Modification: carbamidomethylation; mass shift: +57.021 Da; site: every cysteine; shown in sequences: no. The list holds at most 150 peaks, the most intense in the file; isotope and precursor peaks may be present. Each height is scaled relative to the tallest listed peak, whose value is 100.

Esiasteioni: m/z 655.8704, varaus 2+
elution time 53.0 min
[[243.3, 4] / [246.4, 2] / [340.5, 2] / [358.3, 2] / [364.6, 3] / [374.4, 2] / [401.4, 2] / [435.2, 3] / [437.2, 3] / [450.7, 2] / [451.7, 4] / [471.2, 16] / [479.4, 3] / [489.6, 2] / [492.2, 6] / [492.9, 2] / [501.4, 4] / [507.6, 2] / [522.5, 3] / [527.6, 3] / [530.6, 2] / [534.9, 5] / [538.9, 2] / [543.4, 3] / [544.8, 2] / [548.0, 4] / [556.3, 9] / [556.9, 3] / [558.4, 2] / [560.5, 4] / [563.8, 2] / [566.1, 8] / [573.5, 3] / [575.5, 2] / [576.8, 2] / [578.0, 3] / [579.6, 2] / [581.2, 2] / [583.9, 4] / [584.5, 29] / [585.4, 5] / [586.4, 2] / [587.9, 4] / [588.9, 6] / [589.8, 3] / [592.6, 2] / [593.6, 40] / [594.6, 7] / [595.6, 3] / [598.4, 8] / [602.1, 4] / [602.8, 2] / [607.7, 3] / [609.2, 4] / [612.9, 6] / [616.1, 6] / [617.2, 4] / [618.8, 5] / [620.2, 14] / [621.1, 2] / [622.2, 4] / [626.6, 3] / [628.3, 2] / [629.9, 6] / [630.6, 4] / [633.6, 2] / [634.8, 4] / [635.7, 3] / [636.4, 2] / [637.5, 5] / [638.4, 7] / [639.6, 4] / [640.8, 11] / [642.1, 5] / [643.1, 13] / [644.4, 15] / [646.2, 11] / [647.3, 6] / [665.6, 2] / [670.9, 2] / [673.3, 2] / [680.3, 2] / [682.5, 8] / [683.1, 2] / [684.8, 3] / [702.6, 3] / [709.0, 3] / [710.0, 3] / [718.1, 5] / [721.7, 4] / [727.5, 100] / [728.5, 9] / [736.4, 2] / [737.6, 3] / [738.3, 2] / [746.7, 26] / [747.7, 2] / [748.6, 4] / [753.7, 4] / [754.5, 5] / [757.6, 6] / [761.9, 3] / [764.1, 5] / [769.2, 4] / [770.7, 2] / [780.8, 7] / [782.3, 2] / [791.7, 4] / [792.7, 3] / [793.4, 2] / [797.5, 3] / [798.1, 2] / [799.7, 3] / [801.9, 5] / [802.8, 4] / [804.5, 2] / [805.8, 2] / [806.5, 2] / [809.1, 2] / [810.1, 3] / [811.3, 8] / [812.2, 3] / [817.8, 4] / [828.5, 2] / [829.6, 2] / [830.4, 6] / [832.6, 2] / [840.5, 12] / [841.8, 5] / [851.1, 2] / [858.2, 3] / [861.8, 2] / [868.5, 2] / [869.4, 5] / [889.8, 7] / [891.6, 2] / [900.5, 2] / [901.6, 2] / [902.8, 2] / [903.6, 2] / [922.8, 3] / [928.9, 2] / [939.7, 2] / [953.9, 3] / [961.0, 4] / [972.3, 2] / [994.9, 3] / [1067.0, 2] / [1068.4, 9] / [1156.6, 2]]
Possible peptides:
  LEEVIPAGQVAGK	fairly confident
Mods: none; Formula: C58H99N15O19; Precursor mass error: +1.6 ppm; Bond coverage: 3 of 12
What each peak is: {"471.2": "b4", "556.3": "a5", "566.1": "b5-H2O", "584.5": "b5", "585.4": "b5 iso1", "727.5": "y8", "728.5": "y8 iso1", "840.5": "y9", "1068.4": "y11"}

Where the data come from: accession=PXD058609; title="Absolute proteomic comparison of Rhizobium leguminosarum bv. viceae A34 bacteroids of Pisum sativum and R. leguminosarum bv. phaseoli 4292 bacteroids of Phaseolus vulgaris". Bacteroid proteomes of near isogenic Rhizobium leguminosarum strains were compared between pea nodules (bv. viciae A34) and common bean nodules (bv. phaseoli 4292). Absolute protein abundance was measured with a Hi3 spike-in standard, using three biological replicates each run three times. Experimental condition: material: root nodule bacteroids. Proteolytic enzyme: trypsin. Mass spectrometer: LTQ Orbitrap. Fragmentation method: CID. MS2 resolution: low (0.5 m/z tolerance).